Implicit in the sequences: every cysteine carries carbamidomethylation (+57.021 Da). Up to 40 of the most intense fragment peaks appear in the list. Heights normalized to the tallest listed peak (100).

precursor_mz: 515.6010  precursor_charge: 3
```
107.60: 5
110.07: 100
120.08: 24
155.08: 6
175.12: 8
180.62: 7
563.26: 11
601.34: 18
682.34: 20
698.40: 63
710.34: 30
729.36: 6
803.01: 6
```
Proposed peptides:
  (-17.03)-QRGTHFHPGVNVGR [fairly confident, 90%]
Modified residues: cyclisation to pyroglutamate on the N-terminus | Calculated monoisotopic mass: 1543.7756 Da | Mass error: +3.6 ppm | Bond coverage: 5 of 13 | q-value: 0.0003 | Precursor neutral mass: 1543.781 Da
Fragment ions:
* 175.12 = y1+
* 601.34 = y6+
* 698.40 = y7+
* 563.26 = b5+
* 710.34 = b6+
* 682.34 = a6+
* 155.08 = int PG
* 110.07 = imm(H)
* 120.08 = imm(F)

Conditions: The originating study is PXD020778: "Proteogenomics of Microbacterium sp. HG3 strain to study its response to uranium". The origin of the sample is Microbacterium sp. Sample details: strain: HG3. Peptides were generated by digestion with trypsin. MS/MS acquired on Q Exactive HF.